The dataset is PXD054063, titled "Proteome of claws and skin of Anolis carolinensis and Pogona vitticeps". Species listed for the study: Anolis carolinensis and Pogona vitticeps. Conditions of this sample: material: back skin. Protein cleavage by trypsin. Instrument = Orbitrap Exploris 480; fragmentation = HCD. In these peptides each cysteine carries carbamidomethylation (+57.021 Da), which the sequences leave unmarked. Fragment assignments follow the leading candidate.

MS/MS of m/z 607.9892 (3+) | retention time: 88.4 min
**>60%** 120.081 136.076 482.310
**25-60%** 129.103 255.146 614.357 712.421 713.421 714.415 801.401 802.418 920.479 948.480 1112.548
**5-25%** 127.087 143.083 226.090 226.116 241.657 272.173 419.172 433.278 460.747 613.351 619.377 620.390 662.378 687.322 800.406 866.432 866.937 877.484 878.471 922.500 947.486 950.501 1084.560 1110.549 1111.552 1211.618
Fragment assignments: 272.17 = y2 +PR; 482.31 = y4 +PL; 241.66 = y4^2+; 613.35 = y5 +M; 712.42 = y6 +V; 800.41 = b6; 947.49 = b7 +F; 1110.55 = b8 +Y; 255.15 = y2-17; 802.42 = y12-18^2+; 120.08 = F immonium; 136.08 = Y immonium
Best match: LSRWEQFYVMPLPR
Certainty: fairly confident, 90%
Modifications: none | Molecular formula: C86H128N22O20S | Monoisotopic mass: 1820.9396 Da | Mass error: +3.4 ppm | Share of listed intensity explained: 45% | Taxon: Pogona vitticeps | Observed mass: 1820.946 Da | Order not shown by the fragments: L1-Q6, P11-L12, P13-R14